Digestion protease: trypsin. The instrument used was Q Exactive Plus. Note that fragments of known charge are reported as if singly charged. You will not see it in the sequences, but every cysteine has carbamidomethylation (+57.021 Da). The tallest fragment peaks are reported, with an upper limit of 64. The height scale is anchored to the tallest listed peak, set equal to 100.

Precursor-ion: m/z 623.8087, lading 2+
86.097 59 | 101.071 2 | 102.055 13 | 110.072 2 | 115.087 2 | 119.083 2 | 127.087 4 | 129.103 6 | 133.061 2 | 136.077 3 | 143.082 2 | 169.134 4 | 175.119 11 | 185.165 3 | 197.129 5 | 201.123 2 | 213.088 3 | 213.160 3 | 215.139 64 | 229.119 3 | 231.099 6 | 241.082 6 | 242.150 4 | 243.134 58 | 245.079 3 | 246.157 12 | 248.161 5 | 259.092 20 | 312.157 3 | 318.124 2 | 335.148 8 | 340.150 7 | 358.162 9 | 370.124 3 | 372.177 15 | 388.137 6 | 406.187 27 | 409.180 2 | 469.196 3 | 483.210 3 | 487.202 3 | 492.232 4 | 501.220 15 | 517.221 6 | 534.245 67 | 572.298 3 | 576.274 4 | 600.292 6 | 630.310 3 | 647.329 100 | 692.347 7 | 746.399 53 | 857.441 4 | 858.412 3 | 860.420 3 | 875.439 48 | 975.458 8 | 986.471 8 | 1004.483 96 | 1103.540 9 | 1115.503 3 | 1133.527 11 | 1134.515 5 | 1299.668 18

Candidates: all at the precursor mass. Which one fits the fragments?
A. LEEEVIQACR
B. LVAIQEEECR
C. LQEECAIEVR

LEEEVIQACR, option A. How many b and y ions match? 13 for A, 4 for B and 3 for C.

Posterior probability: 0.99
Assignments: L/I immonium 86.097, Q immonium 101.071, E immonium 102.055, y1 175.119, internal VI-CO 185.165, internal EV-CO 201.123, internal VI 213.160, a2 215.139, internal EV 229.119, internal EE-CO 231.099, internal EE-H2O 241.082, internal IQ 242.150, b2 243.134, internal EE 259.092, y2-NH3 318.124, y2 335.148, internal EEV-H2O 340.150, internal EEV 358.162, internal EEE-H2O 370.124, b3 372.177, internal EEE 388.137, y3 406.187, b4-H2O 483.210, internal EEEV 487.202, b4 501.220, y4-NH3 517.221, y4 534.245, b5 600.292, y5-NH3 630.310, y5 647.329, y6 746.399, y7-NH3 858.412, y7 875.439, y8-H2O 986.471, y8 1004.483, y9 1133.527